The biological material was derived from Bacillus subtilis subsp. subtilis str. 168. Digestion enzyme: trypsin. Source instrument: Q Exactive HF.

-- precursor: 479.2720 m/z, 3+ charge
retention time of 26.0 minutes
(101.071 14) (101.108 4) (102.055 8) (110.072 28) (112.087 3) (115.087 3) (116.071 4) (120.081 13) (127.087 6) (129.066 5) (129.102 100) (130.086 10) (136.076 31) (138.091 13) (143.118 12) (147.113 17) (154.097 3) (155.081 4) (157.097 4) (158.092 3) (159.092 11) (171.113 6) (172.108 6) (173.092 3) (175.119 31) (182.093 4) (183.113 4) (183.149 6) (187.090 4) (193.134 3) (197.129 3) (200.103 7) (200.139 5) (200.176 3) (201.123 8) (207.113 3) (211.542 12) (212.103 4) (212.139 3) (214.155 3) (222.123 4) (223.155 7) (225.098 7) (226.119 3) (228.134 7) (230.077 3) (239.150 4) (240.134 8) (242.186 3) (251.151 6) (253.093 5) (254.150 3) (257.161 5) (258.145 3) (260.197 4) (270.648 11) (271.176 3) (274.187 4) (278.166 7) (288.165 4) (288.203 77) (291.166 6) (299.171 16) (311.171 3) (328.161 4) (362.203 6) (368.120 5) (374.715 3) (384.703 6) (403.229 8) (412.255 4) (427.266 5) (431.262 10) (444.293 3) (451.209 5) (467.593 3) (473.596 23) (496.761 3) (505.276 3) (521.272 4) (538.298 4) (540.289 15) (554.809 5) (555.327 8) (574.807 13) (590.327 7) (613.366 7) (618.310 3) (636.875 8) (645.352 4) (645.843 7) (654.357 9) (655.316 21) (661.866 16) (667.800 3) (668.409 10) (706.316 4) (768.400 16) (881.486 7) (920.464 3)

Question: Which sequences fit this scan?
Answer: KQAVQILDHDIR
ID confidence: very strong

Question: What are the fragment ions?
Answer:
101.071: Imm-Q
101.108: a(1)
110.072: Imm-H
112.087: Imm-R-NH3
120.081: b(2)-H2O²⁺
143.118: internal AV-CO
158.092: y(1)-NH3
171.113: internal AV
172.108: internal QA-CO
175.119: y(1)
200.103: internal QA
200.139: internal VQ-CO
225.098: internal DH-CO
228.134: internal VQ
239.150: b(2)-H2O
240.134: b(2)-NH3
253.093: internal DH
257.161: b(2)
270.648: y(4)²⁺
271.176: y(2)-NH3
278.166: b(5)²⁺
288.203: y(2)
299.171: internal QAV
311.171: b(3)-NH3
328.161: y(5)²⁺
368.120: internal DHD
384.703: y(6)²⁺
403.229: y(3)
412.255: internal AVQI
427.266: b(4)
473.596: p-NH3³⁺
496.761: y(8)-NH3²⁺
505.276: y(8)²⁺
538.298: b(5)-NH3
540.289: y(4)
554.809: y(9)²⁺
555.327: b(5)
574.807: b(10)²⁺
590.327: y(10)²⁺
645.352: y(11)-H2O²⁺
645.843: y(11)-NH3²⁺
654.357: y(11)²⁺
655.316: y(5)
668.409: b(6)
768.400: y(6)
881.486: y(7)

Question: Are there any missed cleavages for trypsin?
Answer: 1 in total, after K1.

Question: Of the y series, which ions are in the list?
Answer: y1, y2, y3, y4, y5, y6, y7, y8, y9, y10 and y11.

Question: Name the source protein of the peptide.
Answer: Flagellar motor switch protein FliM (fliM, P23453), residues 315 to 326.